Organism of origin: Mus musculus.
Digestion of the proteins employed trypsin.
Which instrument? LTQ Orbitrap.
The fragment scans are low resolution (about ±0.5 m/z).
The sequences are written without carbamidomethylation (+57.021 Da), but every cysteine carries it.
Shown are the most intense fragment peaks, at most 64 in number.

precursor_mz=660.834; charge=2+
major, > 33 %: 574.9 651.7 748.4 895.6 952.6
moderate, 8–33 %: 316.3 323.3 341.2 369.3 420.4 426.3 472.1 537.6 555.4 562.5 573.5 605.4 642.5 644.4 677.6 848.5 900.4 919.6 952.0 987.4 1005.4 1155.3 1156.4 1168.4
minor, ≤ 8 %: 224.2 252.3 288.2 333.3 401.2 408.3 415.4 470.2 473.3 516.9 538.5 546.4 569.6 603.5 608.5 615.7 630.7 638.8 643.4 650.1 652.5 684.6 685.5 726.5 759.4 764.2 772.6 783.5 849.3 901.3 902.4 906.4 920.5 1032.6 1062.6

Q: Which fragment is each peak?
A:
mz,ion
316.3,y2+
415.4,y3+
562.5,y4+
677.6,y5+
748.4,y6+
895.6,y7+
952.6,y8+
574.9,y10++
603.5,y11++
369.3,b4+
426.3,b5+
573.5,b6+
644.4,b7+
759.4,b8+
906.4,b9+
1005.4,b10+
1168.4,b11+
252.3,b3-H2O+
408.3,b5-H2O+
555.4,b6-H2O+
987.4,b10-H2O+
341.2,a4+
651.7,precursor-H2O++

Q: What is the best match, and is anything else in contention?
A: DGPVGFADFVYK(+6), almost certain

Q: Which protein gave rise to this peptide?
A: Exportin-T (Xpot, Q9CRT8), residues 861 to 872.

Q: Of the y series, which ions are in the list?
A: y2, y3, y4, y5, y6, y7, y8, y10 and y11.